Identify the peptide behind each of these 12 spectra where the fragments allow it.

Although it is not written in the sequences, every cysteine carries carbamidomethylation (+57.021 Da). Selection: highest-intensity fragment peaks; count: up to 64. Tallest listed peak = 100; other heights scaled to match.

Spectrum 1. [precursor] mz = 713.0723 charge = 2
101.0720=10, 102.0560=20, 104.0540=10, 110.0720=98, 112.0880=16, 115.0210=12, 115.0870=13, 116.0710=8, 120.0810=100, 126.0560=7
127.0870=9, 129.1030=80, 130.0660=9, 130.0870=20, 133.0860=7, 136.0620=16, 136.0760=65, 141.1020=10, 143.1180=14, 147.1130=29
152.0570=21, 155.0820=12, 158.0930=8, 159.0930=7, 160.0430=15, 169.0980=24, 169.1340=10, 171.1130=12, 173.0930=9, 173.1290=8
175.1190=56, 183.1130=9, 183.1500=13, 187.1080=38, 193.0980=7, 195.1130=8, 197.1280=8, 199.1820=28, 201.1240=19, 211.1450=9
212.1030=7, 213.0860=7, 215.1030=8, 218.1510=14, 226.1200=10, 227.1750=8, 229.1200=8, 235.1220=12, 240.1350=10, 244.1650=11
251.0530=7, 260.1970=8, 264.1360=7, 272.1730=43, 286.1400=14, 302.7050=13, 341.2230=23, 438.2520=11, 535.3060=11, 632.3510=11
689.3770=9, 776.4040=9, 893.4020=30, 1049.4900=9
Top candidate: not identified

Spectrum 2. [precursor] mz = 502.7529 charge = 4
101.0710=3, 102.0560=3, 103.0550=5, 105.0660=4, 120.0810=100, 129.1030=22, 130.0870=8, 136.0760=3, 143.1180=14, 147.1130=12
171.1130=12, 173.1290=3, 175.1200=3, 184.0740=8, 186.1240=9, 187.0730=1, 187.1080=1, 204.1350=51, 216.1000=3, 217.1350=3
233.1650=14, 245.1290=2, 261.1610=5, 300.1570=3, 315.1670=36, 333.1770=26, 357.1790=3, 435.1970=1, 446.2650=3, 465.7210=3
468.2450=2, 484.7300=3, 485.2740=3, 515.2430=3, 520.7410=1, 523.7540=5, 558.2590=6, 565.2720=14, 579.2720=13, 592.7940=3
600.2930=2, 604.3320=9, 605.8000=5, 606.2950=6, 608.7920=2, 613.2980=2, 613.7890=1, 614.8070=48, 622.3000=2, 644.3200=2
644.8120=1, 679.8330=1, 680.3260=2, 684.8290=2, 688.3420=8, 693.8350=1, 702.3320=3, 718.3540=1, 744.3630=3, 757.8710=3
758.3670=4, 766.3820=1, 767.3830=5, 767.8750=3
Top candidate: no peptide assigned

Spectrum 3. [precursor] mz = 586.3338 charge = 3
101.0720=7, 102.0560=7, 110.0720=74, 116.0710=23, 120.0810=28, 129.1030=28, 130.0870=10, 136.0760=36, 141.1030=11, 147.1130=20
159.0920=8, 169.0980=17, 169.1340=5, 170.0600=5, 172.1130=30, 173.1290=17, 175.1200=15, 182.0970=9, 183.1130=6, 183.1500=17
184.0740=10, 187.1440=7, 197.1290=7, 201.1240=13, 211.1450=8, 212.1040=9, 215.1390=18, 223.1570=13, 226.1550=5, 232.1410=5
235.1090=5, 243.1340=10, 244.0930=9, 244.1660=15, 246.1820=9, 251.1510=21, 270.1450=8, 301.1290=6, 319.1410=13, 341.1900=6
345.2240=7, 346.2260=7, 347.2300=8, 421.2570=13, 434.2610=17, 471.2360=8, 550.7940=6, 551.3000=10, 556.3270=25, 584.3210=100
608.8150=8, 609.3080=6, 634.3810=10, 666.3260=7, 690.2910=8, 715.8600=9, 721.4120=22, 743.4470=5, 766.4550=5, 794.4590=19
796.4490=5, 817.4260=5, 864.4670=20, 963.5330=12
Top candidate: no reliable match

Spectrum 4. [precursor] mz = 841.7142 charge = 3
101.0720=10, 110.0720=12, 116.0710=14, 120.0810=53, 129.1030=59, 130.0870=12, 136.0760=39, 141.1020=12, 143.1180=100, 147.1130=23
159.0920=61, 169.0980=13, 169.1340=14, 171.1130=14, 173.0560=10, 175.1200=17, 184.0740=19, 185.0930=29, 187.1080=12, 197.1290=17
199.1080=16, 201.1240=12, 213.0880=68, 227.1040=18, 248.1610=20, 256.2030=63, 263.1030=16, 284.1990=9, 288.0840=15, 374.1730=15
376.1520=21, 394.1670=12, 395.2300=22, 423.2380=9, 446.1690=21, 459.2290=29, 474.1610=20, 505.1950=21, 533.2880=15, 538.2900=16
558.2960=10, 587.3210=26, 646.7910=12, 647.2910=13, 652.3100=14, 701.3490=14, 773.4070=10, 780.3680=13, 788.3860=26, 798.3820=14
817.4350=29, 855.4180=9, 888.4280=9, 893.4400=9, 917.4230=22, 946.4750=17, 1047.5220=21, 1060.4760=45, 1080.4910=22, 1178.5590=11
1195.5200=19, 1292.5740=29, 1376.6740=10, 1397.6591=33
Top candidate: no peptide assigned

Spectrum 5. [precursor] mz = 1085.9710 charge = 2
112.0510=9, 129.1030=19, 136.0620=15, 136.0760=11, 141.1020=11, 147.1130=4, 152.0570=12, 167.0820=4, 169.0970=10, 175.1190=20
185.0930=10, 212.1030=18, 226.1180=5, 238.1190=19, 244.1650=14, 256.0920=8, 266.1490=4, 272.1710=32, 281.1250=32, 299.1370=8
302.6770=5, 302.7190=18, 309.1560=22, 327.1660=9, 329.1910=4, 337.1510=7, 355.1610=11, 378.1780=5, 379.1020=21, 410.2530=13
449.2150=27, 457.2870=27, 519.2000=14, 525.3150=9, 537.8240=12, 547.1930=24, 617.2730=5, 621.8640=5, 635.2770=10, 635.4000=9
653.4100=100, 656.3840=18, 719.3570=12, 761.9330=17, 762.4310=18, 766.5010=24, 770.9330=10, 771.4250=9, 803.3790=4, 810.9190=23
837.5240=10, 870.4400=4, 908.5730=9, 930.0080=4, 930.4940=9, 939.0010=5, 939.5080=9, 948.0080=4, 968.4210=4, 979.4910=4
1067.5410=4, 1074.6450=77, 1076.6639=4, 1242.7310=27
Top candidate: no confident match

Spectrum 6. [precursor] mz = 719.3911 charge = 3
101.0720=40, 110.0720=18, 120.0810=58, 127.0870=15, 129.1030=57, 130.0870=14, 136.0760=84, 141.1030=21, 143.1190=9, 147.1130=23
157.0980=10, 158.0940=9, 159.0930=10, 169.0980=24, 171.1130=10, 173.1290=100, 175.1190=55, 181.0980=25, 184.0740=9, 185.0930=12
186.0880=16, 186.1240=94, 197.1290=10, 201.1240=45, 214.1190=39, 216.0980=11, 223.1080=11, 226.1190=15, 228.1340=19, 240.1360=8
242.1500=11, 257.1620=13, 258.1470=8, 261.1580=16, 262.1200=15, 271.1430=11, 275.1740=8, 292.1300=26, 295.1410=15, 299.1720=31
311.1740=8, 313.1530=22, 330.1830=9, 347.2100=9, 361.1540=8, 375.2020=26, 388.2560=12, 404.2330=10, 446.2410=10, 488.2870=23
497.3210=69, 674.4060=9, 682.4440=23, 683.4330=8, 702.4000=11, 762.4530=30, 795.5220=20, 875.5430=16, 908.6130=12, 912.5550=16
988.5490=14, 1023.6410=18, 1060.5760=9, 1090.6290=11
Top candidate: NVGFGIGLENKDPTLILNNK (90%)
PTMs: none
Precursor error: -5.7 ppm
Annotation:
  120.0810 F immonium
  129.1030 y1-H2O
  130.0870 y1-NH3
  147.1130 y1
  186.1240 a2
  214.1190 b2
  228.1340 internal GIG
  261.1580 y2
  262.1200 internal GFG
  271.1430 b3
  375.2020 y3
  488.2870 y4
  912.5550 y8

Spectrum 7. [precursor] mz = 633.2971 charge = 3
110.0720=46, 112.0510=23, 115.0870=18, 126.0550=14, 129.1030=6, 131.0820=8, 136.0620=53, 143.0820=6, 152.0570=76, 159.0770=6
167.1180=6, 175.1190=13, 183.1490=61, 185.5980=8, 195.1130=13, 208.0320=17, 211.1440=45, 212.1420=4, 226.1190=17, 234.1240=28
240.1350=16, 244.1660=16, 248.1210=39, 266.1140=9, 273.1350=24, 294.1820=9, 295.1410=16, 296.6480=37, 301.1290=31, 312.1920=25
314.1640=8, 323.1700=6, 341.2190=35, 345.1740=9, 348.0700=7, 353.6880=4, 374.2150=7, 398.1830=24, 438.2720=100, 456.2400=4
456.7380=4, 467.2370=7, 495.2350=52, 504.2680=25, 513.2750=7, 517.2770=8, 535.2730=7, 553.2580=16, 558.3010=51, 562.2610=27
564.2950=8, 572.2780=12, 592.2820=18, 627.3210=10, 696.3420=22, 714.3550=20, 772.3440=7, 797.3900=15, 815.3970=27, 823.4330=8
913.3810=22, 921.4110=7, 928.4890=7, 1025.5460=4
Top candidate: no confident match

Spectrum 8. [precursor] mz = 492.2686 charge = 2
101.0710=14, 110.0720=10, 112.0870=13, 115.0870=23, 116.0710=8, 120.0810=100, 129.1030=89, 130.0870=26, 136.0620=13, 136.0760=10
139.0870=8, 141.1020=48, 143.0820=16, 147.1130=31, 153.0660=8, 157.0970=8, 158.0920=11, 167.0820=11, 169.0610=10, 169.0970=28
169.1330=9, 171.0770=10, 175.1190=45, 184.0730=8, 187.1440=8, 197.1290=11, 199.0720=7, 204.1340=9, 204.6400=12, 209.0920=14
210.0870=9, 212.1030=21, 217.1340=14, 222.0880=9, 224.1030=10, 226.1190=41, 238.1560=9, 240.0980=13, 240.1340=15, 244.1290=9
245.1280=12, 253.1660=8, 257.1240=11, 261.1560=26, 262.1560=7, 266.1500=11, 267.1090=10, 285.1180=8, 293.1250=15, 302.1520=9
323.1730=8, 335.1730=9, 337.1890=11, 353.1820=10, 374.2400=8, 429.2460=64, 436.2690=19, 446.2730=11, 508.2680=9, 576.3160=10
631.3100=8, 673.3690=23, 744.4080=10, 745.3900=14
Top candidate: unknown

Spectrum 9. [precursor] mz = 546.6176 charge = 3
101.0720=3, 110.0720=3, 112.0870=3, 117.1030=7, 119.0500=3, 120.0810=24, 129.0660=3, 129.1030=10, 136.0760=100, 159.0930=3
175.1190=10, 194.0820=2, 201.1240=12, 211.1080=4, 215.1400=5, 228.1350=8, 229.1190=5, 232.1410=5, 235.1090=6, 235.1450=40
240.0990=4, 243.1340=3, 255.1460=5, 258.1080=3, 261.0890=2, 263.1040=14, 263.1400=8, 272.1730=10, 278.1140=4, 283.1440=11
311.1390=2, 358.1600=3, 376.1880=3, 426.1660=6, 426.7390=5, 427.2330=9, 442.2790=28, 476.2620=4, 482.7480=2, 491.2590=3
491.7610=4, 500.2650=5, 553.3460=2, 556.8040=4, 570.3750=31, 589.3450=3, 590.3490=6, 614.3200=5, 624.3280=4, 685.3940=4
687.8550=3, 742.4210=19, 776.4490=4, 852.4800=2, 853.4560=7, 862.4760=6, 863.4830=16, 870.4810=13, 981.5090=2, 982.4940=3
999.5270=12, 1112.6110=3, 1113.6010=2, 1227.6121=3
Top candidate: VYFDIEQGDKPLGR at M+1 (90%)
PTMs: none
Annotation:
  101.0720 Q immonium
  112.0870 R-NH3 immonium
  120.0810 F immonium
  136.0760 Y immonium
  175.1190 y1
  201.1240 internal DI-CO
  215.1400 internal IE-CO
  229.1190 internal DI
  232.1410 y2
  235.1090 internal FD-CO
  235.1450 a2
  240.0990 internal EQ-H2O
  243.1340 internal IE
  258.1080 internal EQ
  263.1040 internal FD
  263.1400 b2
  283.1440 internal YF-CO
  311.1390 internal YF
  358.1600 internal DIE
  376.1880 internal FDI
  426.1660 internal YFD
  426.7390 y8-H2O 2+
  427.2330 y8-NH3 2+
  442.2790 y4
  491.2590 y9-H2O 2+
  491.7610 y9-NH3 2+
  500.2650 y9 2+
  553.3460 y5-NH3
  556.8040 y10 2+
  570.3750 y5
  614.3200 y11 2+
  685.3940 y6
  687.8550 y12 2+
  742.4210 y7
  852.4800 y8-H2O
  853.4560 y8-NH3
  870.4810 y8
  981.5090 y9-H2O
  982.4940 y9-NH3
  999.5270 y9
  1112.6110 y10

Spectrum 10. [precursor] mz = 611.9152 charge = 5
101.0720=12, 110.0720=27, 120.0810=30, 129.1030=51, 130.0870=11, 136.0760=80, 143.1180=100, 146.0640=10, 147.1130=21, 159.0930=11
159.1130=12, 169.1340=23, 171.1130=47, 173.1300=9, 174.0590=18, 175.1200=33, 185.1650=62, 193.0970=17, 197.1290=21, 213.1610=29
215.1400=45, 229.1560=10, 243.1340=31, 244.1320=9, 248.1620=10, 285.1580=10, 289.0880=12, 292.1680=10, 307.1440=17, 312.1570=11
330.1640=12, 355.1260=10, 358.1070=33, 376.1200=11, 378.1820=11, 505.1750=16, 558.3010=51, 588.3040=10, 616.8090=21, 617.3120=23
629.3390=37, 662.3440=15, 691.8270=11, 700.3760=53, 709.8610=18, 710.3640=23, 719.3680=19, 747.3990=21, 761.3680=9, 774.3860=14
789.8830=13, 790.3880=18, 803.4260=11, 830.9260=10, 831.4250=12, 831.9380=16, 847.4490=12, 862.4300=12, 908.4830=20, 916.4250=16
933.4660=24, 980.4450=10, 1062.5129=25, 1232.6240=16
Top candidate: none found

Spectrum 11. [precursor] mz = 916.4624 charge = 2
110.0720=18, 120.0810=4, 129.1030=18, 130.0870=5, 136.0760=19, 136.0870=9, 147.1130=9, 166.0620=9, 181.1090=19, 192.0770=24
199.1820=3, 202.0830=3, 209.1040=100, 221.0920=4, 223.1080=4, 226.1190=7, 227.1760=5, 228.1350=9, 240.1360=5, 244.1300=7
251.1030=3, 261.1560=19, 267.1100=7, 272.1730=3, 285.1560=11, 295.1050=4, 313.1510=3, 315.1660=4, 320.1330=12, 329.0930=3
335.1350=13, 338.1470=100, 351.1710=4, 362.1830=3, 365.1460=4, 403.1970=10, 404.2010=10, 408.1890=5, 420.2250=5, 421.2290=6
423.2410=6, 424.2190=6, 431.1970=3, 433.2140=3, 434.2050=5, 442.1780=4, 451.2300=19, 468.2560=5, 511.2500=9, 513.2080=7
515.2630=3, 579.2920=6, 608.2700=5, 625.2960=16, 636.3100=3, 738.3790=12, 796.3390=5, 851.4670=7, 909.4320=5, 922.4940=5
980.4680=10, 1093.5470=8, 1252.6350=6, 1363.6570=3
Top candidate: none found

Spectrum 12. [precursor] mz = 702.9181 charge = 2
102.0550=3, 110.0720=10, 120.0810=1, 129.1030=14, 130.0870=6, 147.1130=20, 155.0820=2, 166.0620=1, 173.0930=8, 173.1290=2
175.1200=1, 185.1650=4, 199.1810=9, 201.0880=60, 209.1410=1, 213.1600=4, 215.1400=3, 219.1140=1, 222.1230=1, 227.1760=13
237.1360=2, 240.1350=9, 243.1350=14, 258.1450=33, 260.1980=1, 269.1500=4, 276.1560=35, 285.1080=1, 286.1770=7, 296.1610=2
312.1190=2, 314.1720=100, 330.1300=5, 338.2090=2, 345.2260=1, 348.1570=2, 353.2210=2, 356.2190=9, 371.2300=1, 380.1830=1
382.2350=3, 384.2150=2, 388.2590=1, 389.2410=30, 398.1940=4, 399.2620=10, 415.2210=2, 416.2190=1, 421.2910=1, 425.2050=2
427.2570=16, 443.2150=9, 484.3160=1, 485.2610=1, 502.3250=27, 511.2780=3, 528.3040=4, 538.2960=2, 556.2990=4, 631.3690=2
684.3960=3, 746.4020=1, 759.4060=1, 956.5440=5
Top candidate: no confident match

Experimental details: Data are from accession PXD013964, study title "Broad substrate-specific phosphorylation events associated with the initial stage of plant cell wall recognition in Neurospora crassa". Taxonomy: Neurospora crassa. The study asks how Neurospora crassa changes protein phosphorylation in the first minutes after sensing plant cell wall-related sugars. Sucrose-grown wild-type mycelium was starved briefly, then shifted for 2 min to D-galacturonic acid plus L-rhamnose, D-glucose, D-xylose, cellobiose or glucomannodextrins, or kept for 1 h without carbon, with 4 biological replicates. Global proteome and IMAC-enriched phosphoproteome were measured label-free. Digestion protease: trypsin. The instrument in this experiment was Q Exactive.